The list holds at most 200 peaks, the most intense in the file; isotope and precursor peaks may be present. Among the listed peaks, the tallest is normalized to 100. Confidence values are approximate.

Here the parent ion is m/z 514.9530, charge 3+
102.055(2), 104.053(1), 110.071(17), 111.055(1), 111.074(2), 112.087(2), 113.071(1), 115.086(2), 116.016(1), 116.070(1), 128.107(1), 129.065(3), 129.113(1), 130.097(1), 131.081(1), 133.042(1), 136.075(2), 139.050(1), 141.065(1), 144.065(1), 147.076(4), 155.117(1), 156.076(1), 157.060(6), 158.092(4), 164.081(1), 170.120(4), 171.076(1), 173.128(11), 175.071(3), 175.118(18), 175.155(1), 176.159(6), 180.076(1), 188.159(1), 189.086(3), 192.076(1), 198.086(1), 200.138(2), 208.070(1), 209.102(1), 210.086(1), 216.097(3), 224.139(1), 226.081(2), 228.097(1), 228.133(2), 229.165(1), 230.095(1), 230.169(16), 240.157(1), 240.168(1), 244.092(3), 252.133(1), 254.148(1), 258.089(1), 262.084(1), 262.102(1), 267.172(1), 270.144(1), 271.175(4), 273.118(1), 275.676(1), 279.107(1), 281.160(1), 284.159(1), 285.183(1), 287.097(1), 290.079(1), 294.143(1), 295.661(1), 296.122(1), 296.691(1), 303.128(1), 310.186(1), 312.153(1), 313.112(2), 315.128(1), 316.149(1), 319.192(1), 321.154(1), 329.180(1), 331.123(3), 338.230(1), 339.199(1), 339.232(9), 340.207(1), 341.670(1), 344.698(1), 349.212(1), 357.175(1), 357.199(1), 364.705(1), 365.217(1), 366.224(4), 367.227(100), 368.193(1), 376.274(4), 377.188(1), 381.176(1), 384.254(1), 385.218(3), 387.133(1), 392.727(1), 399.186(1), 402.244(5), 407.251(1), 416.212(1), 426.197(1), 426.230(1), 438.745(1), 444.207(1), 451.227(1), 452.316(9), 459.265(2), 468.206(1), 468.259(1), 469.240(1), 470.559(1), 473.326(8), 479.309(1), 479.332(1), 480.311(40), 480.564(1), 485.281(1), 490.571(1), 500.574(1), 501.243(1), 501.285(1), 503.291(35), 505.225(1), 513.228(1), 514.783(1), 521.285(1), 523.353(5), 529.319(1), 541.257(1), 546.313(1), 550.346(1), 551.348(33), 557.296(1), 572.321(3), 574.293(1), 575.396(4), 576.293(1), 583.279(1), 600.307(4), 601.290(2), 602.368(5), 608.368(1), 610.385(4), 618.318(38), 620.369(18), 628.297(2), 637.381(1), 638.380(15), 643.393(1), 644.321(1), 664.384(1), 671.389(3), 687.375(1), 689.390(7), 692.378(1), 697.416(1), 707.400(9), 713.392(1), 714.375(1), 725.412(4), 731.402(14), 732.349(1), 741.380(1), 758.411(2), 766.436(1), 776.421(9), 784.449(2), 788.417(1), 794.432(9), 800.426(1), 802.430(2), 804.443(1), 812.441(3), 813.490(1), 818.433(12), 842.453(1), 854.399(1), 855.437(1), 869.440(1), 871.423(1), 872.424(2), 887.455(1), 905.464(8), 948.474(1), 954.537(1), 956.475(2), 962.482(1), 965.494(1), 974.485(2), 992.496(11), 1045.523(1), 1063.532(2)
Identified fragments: y1 at 175.118 | y3 at 402.244 | y4 at 503.291 | y5 at 618.318 | y6 at 731.402 | y7 at 818.433 | y8 at 905.464 | y9 at 992.496 | y10 at 1063.532 | b1 at 367.227 | b2 at 480.311 | b3 at 551.348 | b4 at 638.380 | b5 at 725.412 | b6 at 812.441 | y1-NH3 at 158.092 | y2-NH3 at 271.175 | y3-NH3 at 385.218 | y4-H2O at 485.281 | y5-H2O at 600.307 | y5-NH3 at 601.290 | y6-H2O at 713.392 | y6-NH3 at 714.375 | y6-H2O 2+ at 357.199 | y7-H2O at 800.426 | y8-H2O at 887.455 | y9-H2O at 974.485 | y10-H2O at 1045.523 | b3-H2O 2+ at 267.172 | b4-H2O at 620.369 | b5-H2O at 707.400 | b6-H2O at 794.432 | a1 at 339.232 | a2 at 452.316 | a3 at 523.353 | a4 at 610.385 | a5 at 697.416 | a6 at 784.449 | SS-CO internal at 147.076 | SS-H2O internal at 157.060 | SS internal at 175.071 | TN-H2O internal at 198.086 | NI-CO internal at 200.138 | TN internal at 216.097 | NI internal at 228.133 | SSS-H2O internal at 244.092 | SSS internal at 262.102 | DTN-H2O internal at 313.112 | SLD internal at 316.149 | TNI internal at 329.180 | DTN internal at 331.123 | LDTN internal at 444.207 | immonium H at 110.071 | immonium R-NH3 at 112.087 | immonium R at 129.113 | cleaved tag at 230.169 | immonium H 13C at 111.074
Matches:
- [TMT6plex]-HIASSSLDTNIR | 99%
Modified residues: a TMT 6/10/11-plex tag on the N-terminus; Molecular formula: C62[13C]4H112N19[15N]O22; Monoisotopic mass: 1541.8365 Da; Explained intensity: 75%; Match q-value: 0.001; From protein: Actin-interacting protein 1 (NEMVEDRAFT_v1g164461, A7RZB4); Protein positions: 545-556; Neutral mass: 1541.837 Da

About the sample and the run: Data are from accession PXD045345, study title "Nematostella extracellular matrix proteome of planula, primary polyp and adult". Organism(s): Nematostella vectensis. Sample details: material: decellularized mesoglea (extracellular matrix). The digestion used trypsin. What were the spectra measured on? Q Exactive.